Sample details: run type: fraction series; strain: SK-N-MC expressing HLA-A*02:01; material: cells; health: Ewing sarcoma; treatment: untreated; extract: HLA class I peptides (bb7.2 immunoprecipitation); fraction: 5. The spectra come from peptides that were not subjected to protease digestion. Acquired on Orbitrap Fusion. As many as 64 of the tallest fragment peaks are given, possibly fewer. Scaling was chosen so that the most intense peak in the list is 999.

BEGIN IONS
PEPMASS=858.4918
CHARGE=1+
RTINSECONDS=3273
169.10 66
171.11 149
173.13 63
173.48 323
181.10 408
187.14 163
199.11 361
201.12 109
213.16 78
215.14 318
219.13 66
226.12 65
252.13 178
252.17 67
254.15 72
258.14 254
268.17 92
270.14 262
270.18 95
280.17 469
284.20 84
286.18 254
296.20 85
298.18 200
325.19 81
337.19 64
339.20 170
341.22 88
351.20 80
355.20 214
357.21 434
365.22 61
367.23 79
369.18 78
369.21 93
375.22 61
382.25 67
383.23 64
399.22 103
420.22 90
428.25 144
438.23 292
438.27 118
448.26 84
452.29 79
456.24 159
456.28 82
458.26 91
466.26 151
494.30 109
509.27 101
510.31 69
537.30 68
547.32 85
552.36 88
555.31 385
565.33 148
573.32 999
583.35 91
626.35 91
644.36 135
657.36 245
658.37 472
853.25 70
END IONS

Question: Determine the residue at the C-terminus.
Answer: Residue: valine (V).

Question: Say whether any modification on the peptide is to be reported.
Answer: Nope.

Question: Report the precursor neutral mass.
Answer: In daltons, 857.485, from (m/z − 1.00728) × 1.

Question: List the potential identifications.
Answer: TLAPTVGTV
Estimated probability: 99%
Could also be: n/a

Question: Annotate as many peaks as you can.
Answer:
y2 219.13
y4 375.22
y6 573.32
y7 644.36
b2 215.14
b3 286.18
b4 383.23
b6 583.35
y2-H2O 201.12
y3-H2O 258.14
y4-H2O 357.21
y5-H2O 458.26
y6-H2O 555.31
y7-H2O 626.35
b4-H2O 365.22
b5-H2O 466.26
b6-H2O 565.33
a2 187.14
internal-APT-H2O 252.13
internal-APT 270.14
internal-PTV-H2O 280.17
internal-PTV 298.18
internal-PTVG 355.20
internal-APTV 369.21
internal-PTVGT 456.24

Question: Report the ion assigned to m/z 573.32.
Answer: m/z: 573.32 | Ion: y6 | Description: the last 6 residues (PTVGTV), charge 1+

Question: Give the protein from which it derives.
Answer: Zinc finger CCCH domain-containing protein 10 (ZC3H10, Q96K80), residues 294 to 302.

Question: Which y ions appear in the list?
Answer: y2, y4, y6 and y7.